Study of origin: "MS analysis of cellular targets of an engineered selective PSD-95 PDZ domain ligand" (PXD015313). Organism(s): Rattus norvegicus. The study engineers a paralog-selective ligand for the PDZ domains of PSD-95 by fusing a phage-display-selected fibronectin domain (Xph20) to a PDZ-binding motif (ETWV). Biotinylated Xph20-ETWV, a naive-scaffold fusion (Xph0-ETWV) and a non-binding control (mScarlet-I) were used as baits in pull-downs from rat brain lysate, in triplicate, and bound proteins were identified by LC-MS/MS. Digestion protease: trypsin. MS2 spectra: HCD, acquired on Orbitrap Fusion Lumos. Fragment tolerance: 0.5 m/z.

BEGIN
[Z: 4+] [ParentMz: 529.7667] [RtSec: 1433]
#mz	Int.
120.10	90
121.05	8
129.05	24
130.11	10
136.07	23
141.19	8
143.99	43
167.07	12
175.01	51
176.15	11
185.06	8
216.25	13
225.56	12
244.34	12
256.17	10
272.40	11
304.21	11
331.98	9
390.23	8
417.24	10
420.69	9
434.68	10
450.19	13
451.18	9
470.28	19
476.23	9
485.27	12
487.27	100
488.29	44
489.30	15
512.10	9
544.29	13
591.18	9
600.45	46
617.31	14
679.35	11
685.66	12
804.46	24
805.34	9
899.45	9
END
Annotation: 175.01: y1 +R, 390.23: y3 +SK, 487.27: y4 +P, 244.34: y4²⁺, 804.46: y7 +GFI, 256.17: b2 +RV, 450.19: b3 +H[Carbamidomethyl], 225.56: b3²⁺, 434.68: b7²⁺, 485.27: b8²⁺ +T, 685.66: b12²⁺, 470.28: y4-NH3, 129.05: a1, 600.45: y5 or b10²⁺, 120.10: imm. F, 488.29: y4+i, 805.34: y7+i
Possible peptides:
* RVH[Carbamidomethyl]SDSETDDIGFIPSKR - 0.65
* [Carbamidomethyl]-RVHSDSETDDIGFIPSKR - 0.25
The doubt is over which residue is modified.
Measured neutral mass: 2115.038 Da